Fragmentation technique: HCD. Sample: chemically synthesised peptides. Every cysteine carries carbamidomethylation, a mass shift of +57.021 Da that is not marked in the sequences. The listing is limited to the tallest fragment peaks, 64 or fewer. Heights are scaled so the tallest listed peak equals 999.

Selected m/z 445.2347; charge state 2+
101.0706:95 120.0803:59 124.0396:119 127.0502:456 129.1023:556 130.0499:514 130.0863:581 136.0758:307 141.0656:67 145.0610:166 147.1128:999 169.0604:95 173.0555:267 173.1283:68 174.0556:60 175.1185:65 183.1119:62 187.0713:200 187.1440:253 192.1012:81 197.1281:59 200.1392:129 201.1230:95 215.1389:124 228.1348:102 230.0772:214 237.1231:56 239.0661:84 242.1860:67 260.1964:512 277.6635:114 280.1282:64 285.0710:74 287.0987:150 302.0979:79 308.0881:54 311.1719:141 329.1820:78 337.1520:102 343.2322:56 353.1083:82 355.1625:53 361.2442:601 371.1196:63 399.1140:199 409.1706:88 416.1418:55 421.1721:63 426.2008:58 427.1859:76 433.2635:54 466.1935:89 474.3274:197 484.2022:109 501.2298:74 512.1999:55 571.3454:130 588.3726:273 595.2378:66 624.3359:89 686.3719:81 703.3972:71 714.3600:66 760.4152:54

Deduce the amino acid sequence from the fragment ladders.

The precursor ion (m/z 445.2347, charge 2+) has a neutral mass of 888.455 Da.

y series (read from the C-terminus; start 19.018, water plus a proton):
y1 147.1128: +128.0950 = K
y2 260.1964: +113.0836 = L/I
y3 361.2442: +101.0478 = T
y4 474.3274: +113.0832 = L/I
y5 588.3726: +114.0452 = N
y6 703.3972: +115.0246 = D
y7 760.4152: +57.0180 = G
Remainder from the last y ion to MH+: 129.05 = E

b ladder from the N-terminus, baseline proton = 1.007:
b? 187.0713: +186.0640 = a gap that fits W, or A + D, or E + G (order open)
b? 302.0979: +115.0266 = D
b? 416.1418: +114.0439 = N

Peptide matched to the spectrum: EGDNITLK, computed mass 888.455 Da. The masses do not tell L from I, so that choice is not read from the ladders.

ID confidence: secure
Peak assignments: y1-H2O = 129.1023, y1-NH3 = 130.0863, internal GD-CO = 145.0610, y1 = 147.1128, b2-H2O = 169.0604, internal GD = 173.0555, b2 = 187.0713, internal IT-CO = 187.1440, internal IT-H2O = 197.1281, internal NI-CO = 200.1392, internal IT = 215.1389, internal NI = 228.1348, internal DN = 230.0772, y2-H2O = 242.1860, y2 = 260.1964, internal GDN = 287.0987, b3 = 302.0979, internal NIT-H2O = 311.1719, internal NIT = 329.1820, y3-H2O = 343.2322, y3 = 361.2442, b4-NH3 = 399.1140, b4 = 416.1418, y4 = 474.3274, b5-NH3 = 512.1999, y5-NH3 = 571.3454, y5 = 588.3726, y6-NH3 = 686.3719, y6 = 703.3972, y7 = 760.4152